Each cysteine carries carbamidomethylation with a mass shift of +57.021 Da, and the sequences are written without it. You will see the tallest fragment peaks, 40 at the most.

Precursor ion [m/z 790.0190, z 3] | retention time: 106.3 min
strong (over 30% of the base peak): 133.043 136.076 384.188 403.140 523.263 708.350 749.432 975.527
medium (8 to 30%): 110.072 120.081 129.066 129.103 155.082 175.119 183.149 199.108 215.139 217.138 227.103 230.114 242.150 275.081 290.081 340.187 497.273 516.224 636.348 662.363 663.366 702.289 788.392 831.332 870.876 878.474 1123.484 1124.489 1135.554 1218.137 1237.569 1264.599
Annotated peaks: 120.081 is imm F | 133.043 is a1+ | 175.119 is y1+ | 199.108 is PE-CO internal | 227.103 is PE internal | 242.150 is QI internal | 275.081 is b2+ | 290.081 is CE internal | 340.187 is PEL internal | 403.140 is b3+ | 516.224 is b4+ | 523.263 is y5+ | 636.348 is y6+ | 702.289 is b6+ | 749.432 is y7+ | 831.332 is b7+ | 878.474 is y8+ | 975.527 is y9+ | 1135.554 is y10+ | 1264.599 is y11+
Putative peptide: CNQIADELCECPELLGSGFR, probability 0.99
Chemical formula: C97H154N28O35S3
Matched intensity: 60%
Bond coverage: 13 of 19
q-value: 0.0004
Source protein: Glutamate--cysteine ligase catalytic subunit (Gclc, P97494)
Location: 605-624
Measured neutral mass: 2367.035 Da

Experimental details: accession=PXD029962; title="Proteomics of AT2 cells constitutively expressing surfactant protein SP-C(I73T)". Species sampled: Mus musculus. Conditions of this sample: strain: C57BL/6J; material: isolated lung alveolar type 2 cells; genotype: Sftpc I73T knock-in with Emc3 deletion in AT2 cells (I73T/CreERT;Emc3 flox/flox). Digest: trypsin. Instrument: Q Exactive HF (fragmentation by HCD).